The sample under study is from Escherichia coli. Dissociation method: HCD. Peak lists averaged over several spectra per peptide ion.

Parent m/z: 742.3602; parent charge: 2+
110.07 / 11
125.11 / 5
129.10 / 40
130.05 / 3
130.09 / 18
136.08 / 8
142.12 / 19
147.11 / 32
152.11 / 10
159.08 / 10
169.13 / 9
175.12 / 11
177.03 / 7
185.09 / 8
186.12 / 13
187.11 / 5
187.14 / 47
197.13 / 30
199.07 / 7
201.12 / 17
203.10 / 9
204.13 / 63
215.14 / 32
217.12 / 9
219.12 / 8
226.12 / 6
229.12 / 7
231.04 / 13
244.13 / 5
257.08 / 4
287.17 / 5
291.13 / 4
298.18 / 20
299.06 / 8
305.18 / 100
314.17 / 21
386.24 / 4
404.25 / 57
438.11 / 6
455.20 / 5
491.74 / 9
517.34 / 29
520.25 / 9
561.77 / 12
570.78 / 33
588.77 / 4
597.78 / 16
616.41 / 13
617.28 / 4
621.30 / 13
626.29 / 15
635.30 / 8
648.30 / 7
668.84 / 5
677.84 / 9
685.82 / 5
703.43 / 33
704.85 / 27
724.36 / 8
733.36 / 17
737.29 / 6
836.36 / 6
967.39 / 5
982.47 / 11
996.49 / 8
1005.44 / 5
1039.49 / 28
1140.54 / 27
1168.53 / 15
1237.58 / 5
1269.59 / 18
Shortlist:
#1 LTTGC[Glutathione]SVIVTGK | 99%
Chemical formula: C60H106N16O23S2
Share of listed intensity explained: 60%
Species: Escherichia coli
Order not shown by the fragments: G4-C5
Identified fragments:
y1+ +K 147.11
y2+ +G 204.13
y3+ +T 305.18
y4+ +V 404.25
y5+ +I 517.34
y6+ +V 616.41
y7+ +S 703.43
y9+ +GC[Glutathione] 1168.53
y10+ +T 1269.59
y10++ 635.30
y11++ +T 685.82
b2+ +LT 215.14
b7+ 967.39
y1-H2O+ 129.10
y1-NH3+ 130.09
y2-H2O+ 186.12
y2-NH3+ 187.11
y3-H2O+ 287.17
y4-H2O+ 386.24
y10-H2O++ 626.29
b2-H2O+ 197.13
b3-H2O+ 298.18
a2+ 187.14
prec-H2O++ 733.36
int. TG 159.08
int. TT-H2O 185.09
int. VT 201.12
int. TT 203.10